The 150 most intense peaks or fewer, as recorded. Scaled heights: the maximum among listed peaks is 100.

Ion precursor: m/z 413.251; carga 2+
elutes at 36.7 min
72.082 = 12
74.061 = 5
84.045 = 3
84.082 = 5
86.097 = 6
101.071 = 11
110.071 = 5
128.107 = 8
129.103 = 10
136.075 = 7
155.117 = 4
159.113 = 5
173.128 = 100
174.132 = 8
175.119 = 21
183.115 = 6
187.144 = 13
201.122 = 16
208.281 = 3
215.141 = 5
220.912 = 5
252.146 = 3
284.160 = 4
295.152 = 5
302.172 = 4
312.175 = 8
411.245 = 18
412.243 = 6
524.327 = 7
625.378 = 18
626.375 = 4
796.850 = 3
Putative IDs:
#1 TVTIVHR (confident, 99%)
PTMs: none; Intensity explained: 73%; Bond coverage: 5 of 6; Protein: Thioredoxin reductase (trxB, A0A0H2ZQI7); Position in protein: 165-171; Measured neutral mass: 824.487 Da; Residues the ladder does not order: T1-V2
What each peak is: 173.128: a2, 175.119: y1, 411.245: y3, 625.378: y5, 201.122: b2, 72.082: immonium V, 174.132: a2 isotope, 312.175: y2, 524.327: y4, 86.097: immonium L/I, 183.115: b2-H2O, 74.061: a1, 110.071: immonium H, 295.152: y2-NH3, 626.375: y5 isotope, 284.160: b3-H2O, 302.172: b3

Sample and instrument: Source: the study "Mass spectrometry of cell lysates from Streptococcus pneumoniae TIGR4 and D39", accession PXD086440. Species listed for the study: Streptococcus pneumoniae TIGR4 and Streptococcus pneumoniae D39. Recorded for this sample: strain: D39; genotype: wild type; material: cell lysate; extract: size-exclusion fractions 4-5, >10 kDa, SDS-PAGE band. Digestion enzyme: trypsin. The measurements used Q Exactive HF as the mass spectrometer and HCD for fragmentation.